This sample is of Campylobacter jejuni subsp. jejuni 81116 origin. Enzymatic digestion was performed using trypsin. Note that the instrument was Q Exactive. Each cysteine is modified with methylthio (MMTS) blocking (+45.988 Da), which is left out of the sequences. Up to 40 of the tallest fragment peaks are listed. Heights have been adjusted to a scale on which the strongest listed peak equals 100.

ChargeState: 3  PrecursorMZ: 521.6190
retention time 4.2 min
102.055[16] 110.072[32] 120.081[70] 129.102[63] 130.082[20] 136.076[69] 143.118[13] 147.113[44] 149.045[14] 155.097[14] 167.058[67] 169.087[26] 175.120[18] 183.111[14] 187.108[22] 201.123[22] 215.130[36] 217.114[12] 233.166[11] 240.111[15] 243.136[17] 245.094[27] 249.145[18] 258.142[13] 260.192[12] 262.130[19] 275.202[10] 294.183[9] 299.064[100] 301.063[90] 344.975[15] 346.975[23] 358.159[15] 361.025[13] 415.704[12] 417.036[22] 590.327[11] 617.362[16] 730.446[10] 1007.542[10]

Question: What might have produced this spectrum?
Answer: IEDVVNYIDNLKK
ID confidence: firm, 99%

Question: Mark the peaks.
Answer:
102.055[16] [immonium E] 110.072[32] [none] 120.081[70] [none] 129.102[63] [y1-H2O] 130.082[20] [none] 136.076[69] [immonium Y] 143.118[13] [none] 147.113[44] [y1] 149.045[14] [none] 155.097[14] [none] 167.058[67] [none] 169.087[26] [none] 175.120[18] [none] 183.111[14] [none] 187.108[22] [none] 201.123[22] [none] 215.130[36] [none] 217.114[12] [none] 233.166[11] [none] 240.111[15] [none] 243.136[17] [b2] 245.094[27] [none] 249.145[18] [none] 258.142[13] [none] 260.192[12] [none] 262.130[19] [none] 275.202[10] [none] 294.183[9] [none] 299.064[100] [none] 301.063[90] [none] 344.975[15] [none] 346.975[23] [none] 358.159[15] [b3] 361.025[13] [none] 415.704[12] [none] 417.036[22] [none] 590.327[11] [none] 617.362[16] [y5] 730.446[10] [y6] 1007.542[10] [y8]